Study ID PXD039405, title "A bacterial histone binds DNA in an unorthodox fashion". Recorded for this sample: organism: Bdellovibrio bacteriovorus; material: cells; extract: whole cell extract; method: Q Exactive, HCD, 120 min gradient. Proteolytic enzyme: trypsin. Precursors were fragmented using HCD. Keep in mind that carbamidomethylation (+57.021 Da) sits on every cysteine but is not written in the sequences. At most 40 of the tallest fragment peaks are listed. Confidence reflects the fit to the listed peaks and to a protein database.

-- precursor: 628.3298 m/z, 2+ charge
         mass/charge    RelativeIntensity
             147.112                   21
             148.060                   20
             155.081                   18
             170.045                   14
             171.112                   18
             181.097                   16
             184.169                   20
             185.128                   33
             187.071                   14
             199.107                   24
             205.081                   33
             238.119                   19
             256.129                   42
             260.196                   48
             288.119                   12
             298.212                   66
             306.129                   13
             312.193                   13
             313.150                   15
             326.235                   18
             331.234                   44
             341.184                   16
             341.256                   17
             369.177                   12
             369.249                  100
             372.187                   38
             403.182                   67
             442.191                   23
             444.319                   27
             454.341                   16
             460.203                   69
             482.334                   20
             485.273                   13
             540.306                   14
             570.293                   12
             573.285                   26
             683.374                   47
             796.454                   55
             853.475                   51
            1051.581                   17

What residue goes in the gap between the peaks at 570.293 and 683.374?
The spacing comes out at 113.081. That corresponds to leucine or isoleucine (L/I), residue mass 113.084.

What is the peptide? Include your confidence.
KQDPTILGPTGE (0.99)

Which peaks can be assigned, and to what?
* 148.060 = y1 +E
* 205.081 = y2 +G
* 306.129 = y3 +T
* 403.182 = y4 +P
* 460.203 = y5 +G
* 573.285 = y6 +L
* 372.187 = b3 +KQD
* 570.293 = b5 +PT
* 683.374 = b6 +I
* 796.454 = b7 +L
* 853.475 = b8 +G
* 1051.581 = b10 +PT
* 187.071 = y2-H2O
* 288.119 = y3-H2O
* 442.191 = y5-H2O
* 155.081 = int GP
* 171.112 = int LG
* 181.097 = int PT-H2O
* 199.107 = int PT
* 238.119 = int GPT-H2O
* 256.129 = int GPT
* 312.193 = int PTI
* 313.150 = int GPTG

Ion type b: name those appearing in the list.
b3, b5, b6, b7, b8 and b10.

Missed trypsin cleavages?
Missed cleavage count: 1; located after K1.

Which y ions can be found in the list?
y1, y2, y3, y4, y5 and y6.